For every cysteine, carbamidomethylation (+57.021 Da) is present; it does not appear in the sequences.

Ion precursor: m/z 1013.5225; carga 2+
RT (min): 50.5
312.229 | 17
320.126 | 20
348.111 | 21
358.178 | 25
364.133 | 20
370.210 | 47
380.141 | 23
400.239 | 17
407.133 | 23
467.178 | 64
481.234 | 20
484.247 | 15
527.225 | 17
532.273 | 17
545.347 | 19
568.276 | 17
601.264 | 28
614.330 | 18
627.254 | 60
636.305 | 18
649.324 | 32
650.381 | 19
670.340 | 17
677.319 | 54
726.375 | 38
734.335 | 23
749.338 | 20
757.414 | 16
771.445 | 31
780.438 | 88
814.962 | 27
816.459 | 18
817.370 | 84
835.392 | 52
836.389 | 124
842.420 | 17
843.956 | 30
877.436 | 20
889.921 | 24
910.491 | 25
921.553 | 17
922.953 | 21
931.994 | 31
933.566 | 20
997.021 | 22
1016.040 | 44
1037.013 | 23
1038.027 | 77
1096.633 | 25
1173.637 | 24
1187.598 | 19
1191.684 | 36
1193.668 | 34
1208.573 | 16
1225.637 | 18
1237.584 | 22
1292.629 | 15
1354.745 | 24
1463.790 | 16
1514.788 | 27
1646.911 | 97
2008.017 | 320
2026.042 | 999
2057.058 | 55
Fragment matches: 726.375 = y6, 910.491 = y8, 1191.684 = y11, 780.438 = y15(2+), 1646.911 = y16, 931.994 = y18(2+), 380.141 = b3, 467.178 = b4, 677.319 = b6, 734.335 = b7, 835.392 = b8, 1187.598 = b12, 1514.788 = b15, 1173.637 = y11-H2O, 771.445 = y15-H2O(2+), 814.962 = y16-H2O(2+), 817.370 = b8-H2O, 649.324 = a6, 2026.042 = precursor
Leading candidate: YSESPLGTPALALVDTYTK
Confidence: 99%
PTMs: none; Molecular formula: C92H144N20O31; Precursor error: -0.1 ppm; Explained intensity: 54%; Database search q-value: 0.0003; Protein: SusC-like TonB-dependent receptor (Fjoh_0403, A5FMY7); Cleavage: one end was not made by the enzyme; Order not fixed by the main ion series: S2-E3, P5-L6, P9-L11, V14-D15, T16-K19

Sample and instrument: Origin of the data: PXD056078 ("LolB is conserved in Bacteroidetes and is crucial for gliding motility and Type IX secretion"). Sample species: Flavobacterium johnsoniae. Enzymatic digestion was performed using trypsin. The mass spectrometer used for acquisition was timsTOF Pro.